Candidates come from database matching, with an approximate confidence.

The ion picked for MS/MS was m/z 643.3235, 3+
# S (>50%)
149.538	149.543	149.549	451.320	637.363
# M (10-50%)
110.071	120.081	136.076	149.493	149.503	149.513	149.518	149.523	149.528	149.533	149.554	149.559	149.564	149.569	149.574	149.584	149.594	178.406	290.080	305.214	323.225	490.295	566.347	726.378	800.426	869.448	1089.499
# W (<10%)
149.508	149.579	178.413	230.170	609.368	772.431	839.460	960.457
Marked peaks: y1 (451.320), y2 (566.347), y3 (726.378), y4 (839.460), b2 (490.295), b3 (637.363), b4 (800.426), b5 (960.457), b6 (1089.499), a3 (609.368), a4 (772.431), immonium F (120.081), immonium Y (136.076), intact tag (305.214)
Peptide: [TMTpro]-ANFYC[Carbamidomethyl]ELC[Carbamidomethyl]DK[TMTpro]
How sure: 99%
Alternatives: none in contention
Modified residues: a TMTpro tag on the N-terminus, carbamidomethylation on C5, carbamidomethylation on C8 and a TMTpro tag on K10
Elemental formula: C72[13C]14H132N16[15N]4O25S2
Calculated mass: 1926.9465 Da
Share of listed intensity explained: 37%
Bond coverage: 8 of 9
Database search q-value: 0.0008
Neutral mass: 1926.949 Da

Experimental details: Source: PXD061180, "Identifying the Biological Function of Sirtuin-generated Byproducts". The sample under study is from Homo sapiens. Sample conditions: strain: HCT116; material: cell lysate; extract: soluble fraction after 48-58 °C heat gradient; multiplexed treatments: water control, O-acetyl-ADP-ribose, ADP-ribose, nicotinamide, NAD, AMP (1 mM each). Proteolytic enzyme: trypsin. MS/MS on Orbitrap Fusion Lumos, fragmentation by HCD.